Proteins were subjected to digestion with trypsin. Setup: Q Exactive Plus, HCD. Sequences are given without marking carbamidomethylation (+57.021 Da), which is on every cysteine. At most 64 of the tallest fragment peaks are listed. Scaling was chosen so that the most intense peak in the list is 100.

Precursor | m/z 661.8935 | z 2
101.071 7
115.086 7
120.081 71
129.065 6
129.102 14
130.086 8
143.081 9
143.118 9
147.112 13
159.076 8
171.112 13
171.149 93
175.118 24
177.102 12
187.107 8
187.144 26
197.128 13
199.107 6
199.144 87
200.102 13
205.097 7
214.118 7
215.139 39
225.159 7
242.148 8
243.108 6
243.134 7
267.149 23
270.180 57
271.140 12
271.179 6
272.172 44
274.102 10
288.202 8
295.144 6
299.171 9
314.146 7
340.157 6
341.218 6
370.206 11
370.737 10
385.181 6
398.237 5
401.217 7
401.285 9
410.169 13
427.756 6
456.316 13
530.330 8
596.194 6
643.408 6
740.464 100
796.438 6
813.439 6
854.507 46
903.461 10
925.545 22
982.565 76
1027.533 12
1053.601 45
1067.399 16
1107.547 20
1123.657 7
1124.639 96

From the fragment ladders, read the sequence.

From precursor m/z 661.8935 and charge 2+, the neutral mass comes to 1321.772 Da.

From the C-terminus, the y series, with water plus one proton (19.018) as its origin:
y1 175.118: +156.100 = R
y2 288.202: +113.084 = L/I
y3 401.285: +113.083 = L/I
y4 530.330: +129.045 = a gap consistent with E
y5 643.408: +113.078 = L/I
y6 740.464: +97.056 = P
y7 854.507: +114.043 = N
y8 925.545: +71.038 = A
y9 982.565: +57.020 = G
y10 1053.601: +71.036 = A
y11 1124.639: +71.038 = A
Taking the last y ion from MH+ leaves 198.14 = a gap consistent with V + V

Start at 1.007 (a proton) and follow the b series from the N-terminus:
b2 199.144: +198.137 = a gap consistent with V + V
b3 270.180: +71.036 = A
b4 341.218: +71.038 = A
b5 398.237: +57.019 = G

That gives [198.137]AAGANPL[129.045]LLR; these steps do not settle the rest. L stands for leucine or isoleucine, which have the same mass.

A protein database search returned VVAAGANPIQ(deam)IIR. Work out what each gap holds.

VV accounts for the 198.137 gap (calc. 198.137).
Q(deam) accounts for the 129.045 gap (calc. 129.043).
The peptide's calculated mass is 1321.772 Da.

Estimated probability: 0.99
Identified fragments: 101.071 = internal-AG-CO, 115.086 = internal-AA-CO, 129.065 = internal-AG, 143.081 = internal-AA, 143.118 = internal-VA-CO, 171.112 = internal-VA, 171.149 = a2, 175.118 = y1, 199.144 = b2, 200.102 = internal-AAG, 215.139 = internal-IQ(deam)-CO, 242.148 = internal-VAA, 243.108 = internal-GAN, 243.134 = internal-IQ(deam), 270.180 = b3, 271.140 = internal-AAGA, 271.179 = y2-NH3, 288.202 = y2, 299.171 = internal-VAAG, 314.146 = internal-AGAN, 341.218 = b4, 370.737 = y6 2+, 398.237 = b5, 401.285 = y3, 427.756 = y7 2+, 530.330 = y4, 643.408 = y5, 740.464 = y6, 854.507 = y7, 925.545 = y8, 982.565 = y9, 1053.601 = y10, 1124.639 = y11